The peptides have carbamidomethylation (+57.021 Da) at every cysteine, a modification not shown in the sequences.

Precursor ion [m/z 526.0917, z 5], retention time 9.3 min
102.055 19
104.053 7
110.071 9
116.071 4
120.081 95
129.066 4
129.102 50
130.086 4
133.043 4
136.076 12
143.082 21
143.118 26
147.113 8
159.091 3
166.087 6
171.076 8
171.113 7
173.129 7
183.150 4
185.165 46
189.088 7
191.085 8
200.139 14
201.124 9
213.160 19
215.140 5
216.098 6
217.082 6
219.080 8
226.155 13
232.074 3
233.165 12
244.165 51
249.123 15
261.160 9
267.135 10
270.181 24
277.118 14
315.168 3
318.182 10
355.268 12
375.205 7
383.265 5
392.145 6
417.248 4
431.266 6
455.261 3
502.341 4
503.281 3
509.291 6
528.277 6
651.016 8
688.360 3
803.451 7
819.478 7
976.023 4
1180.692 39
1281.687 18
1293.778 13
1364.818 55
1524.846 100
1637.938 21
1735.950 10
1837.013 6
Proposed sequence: LVGLFEDTNLCAIHAKRVTIMPK
Chance of being right: 0.99
Modifications: only the fixed ones; Formula: C117H196N32O32S2; Cleavages seen: 11 of 22; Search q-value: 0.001
Peak identities: 102.055 [immonium E] | 104.053 [immonium M] | 110.071 [immonium H] | 120.081 [immonium F] | 129.102 [y1-H2O] | 130.086 [y1-NH3] | 133.043 [immonium C(cam)] | 143.118 [internal GL-CO] | 147.113 [y1] | 171.113 [internal GL] | 173.129 [internal VT-CO] | 185.165 [a2] | 189.088 [internal DT-CO] | 200.139 [internal AK] | 201.124 [internal VT] | 213.160 [b2] | 215.140 [internal TI] | 216.098 [internal TN] | 217.082 [internal DT] | 226.155 [y2-H2O] | 232.074 [internal CA] | 233.165 [internal LF-CO] | 244.165 [y2] | 249.123 [internal FE-CO] | 261.160 [internal LF] | 270.181 [b3] | 277.118 [internal FE] | 318.182 [internal GLF] | 355.268 [a4] | 375.205 [y3] | 383.265 [b4] | 392.145 [internal FED] | 417.248 [internal VGLF] | 819.478 [y14++] | 976.023 [y17-NH3++] | 1180.692 [y10] | 1293.778 [y11] | 1364.818 [y12] | 1524.846 [y13] | 1637.938 [y14]

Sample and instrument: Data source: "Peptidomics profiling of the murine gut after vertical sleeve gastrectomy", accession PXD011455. Sample species: Mus musculus. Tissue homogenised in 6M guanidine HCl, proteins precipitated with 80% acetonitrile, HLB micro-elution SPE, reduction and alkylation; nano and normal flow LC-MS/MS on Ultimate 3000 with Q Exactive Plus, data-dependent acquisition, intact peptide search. The sample: extract: 80% acetonitrile supernatant, HLB solid phase extraction, reduced and alkylated peptides. Peptides analyzed as is, no protease digest.